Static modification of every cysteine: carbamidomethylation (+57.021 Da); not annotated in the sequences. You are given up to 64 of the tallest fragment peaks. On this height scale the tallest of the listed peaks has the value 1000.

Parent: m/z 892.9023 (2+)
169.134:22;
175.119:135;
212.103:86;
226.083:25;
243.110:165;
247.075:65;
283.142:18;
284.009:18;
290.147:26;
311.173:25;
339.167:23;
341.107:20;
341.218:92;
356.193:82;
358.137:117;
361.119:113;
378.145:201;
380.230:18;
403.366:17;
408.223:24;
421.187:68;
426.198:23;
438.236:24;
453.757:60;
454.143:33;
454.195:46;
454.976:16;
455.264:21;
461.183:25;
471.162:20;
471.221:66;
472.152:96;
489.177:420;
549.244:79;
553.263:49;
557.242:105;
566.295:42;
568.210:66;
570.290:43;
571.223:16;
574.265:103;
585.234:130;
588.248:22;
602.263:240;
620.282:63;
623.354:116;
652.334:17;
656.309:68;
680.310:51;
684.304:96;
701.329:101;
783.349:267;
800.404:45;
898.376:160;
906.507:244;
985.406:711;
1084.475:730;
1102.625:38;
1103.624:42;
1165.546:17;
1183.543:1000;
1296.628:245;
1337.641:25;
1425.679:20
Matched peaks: {"y1": 175.119, "int. NQ": 243.110, "b2": 247.075, "y2": 290.147, "int. QIV": 341.218, "int. NQI": 356.193, "int. DNQ": 358.137, "b3": 361.119, "y3": 421.187, "int. NQIV": 455.264, "a4": 461.183, "b4-H2O": 471.162, "int. DNQI": 471.221, "b4-NH3": 472.152, "b4": 489.177, "y4": 549.244, "a5": 574.265, "b5-NH3": 585.234, "b5": 602.263, "y5": 620.282, "b6-NH3": 684.304, "b6": 701.329, "y6": 783.349, "b7": 800.404, "y7": 898.376, "y8": 985.406, "y9": 1084.475, "y10": 1183.543, "y11": 1296.628}
Putative peptide: MDNQIVVSDYAQMDR (prob. 99%)
Calculated monoisotopic mass: 1783.7869 Da
Precursor error: +1.8 ppm
Matched intensity: 77%

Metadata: The sample was taken from Homo sapiens. Fragmentation was carried out by HCD.